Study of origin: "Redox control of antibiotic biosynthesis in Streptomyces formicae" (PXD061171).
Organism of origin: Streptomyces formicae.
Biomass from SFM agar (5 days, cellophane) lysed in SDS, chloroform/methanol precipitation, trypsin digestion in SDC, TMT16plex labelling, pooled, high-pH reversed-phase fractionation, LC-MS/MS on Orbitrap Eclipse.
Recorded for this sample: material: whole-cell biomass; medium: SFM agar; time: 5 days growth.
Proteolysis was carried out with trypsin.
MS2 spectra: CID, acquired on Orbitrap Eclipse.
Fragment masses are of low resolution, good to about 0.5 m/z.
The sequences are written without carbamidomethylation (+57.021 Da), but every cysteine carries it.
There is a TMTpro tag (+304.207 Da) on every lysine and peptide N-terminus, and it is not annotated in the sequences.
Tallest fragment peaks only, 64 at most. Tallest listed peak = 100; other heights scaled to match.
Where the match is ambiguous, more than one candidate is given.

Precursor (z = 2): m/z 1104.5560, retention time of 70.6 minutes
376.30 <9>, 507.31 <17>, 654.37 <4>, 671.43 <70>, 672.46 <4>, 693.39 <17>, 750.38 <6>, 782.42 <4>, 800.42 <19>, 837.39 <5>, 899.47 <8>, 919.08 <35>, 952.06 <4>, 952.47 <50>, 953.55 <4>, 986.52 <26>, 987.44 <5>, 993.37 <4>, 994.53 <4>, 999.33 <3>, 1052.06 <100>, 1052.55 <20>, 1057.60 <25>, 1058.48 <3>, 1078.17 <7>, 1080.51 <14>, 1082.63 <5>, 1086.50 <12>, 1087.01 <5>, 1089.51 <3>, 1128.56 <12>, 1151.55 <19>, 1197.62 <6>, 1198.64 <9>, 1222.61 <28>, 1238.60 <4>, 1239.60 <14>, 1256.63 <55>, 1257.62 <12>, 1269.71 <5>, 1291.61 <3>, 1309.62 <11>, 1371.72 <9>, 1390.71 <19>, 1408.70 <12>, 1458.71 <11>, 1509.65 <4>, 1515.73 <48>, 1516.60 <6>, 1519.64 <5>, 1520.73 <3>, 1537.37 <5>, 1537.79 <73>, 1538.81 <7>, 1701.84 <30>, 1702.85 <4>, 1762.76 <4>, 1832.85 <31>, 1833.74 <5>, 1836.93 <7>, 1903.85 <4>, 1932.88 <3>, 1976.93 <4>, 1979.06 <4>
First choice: AMWGSDQAASVEPQGLTR
Probability correct: 0.99
Alternatives: none
Formula: C88[13C]7H151N25[15N]2O31S
Mass error: +0.4 ppm
Intensity explained: 76%
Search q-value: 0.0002
Protein's organism: Streptomyces formicae
Neutral mass: 2207.097 Da
Peak labels: b1 376.30 | b2 507.31 | y6-NH3 654.37 | y6 671.43 | y6 isotope 672.46 | b3 693.39 | b4 750.38 | y7-H2O 782.42 | y7 800.42 | b5 837.39 | y8 899.47 | b6 952.47 | b6 isotope 953.55 | y9 986.52 | y9 isotope 987.44 | a7 1052.55 | y10 1057.60 | y10 isotope 1058.48 | b7 1080.51 | y11 1128.56 | b8 1151.55 | b9 1222.61 | y12-H2O 1238.60 | y12-NH3 1239.60 | y12 1256.63 | y12 isotope 1257.62 | b10-H2O 1291.61 | b10 1309.62 | y13 1371.72 | b11-H2O 1390.71 | b11 1408.70 | y14 1458.71 | a12 1509.65 | y15 1515.73 | y15 isotope 1516.60 | b12-H2O 1519.64 | b12 1537.79 | b12 isotope 1538.81 | y16 1701.84 | y16 isotope 1702.85 | b14 1762.76 | y17 1832.85 | y17 isotope 1833.74 | b16 1932.88